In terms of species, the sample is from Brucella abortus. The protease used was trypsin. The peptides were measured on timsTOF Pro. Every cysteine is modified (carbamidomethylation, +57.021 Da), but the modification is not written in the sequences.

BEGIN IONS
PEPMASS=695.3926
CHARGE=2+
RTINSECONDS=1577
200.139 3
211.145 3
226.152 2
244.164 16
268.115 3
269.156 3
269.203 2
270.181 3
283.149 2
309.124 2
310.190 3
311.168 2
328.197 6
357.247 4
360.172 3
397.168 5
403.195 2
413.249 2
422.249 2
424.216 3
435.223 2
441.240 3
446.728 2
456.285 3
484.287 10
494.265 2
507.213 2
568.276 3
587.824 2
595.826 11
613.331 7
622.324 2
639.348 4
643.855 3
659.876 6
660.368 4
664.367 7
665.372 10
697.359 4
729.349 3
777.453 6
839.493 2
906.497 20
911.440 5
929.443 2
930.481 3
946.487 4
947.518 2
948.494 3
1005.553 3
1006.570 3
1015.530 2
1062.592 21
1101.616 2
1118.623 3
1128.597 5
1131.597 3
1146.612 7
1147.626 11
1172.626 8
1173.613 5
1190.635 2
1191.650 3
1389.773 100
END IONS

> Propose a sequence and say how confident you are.
#1 AKQGVEIGYSIPK [confident, 99%]

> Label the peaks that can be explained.
b2: 200.139
IP internal: 211.145
y2: 244.164
b3-H2O: 310.190
b3-NH3: 311.168
b3: 328.197
y3: 357.247
KQGV internal: 413.249
b5: 484.287
y11 2+: 595.826
b6: 613.331
y12 2+: 659.876
y6: 664.367
y7: 777.453
y8: 906.497
b9: 946.487
y9: 1005.553
b10-H2O: 1015.530
y10: 1062.592
a11: 1118.623
b11-H2O: 1128.597
b11: 1146.612
y11-H2O: 1172.626
y11-NH3: 1173.613
y11: 1190.635
p: 1389.773

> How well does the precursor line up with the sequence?
+3.1 ppm, based on a calculated m/z of 695.3905.

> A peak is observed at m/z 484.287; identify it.
The identity of the m/z 484.287 peak is b5: the first 5 residues (AKQGV), charge 1+.

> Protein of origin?
Putrescine-binding periplasmic protein (BruAb1_1599, Q57BR1), residues 255 to 267.

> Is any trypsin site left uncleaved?
1: after K2.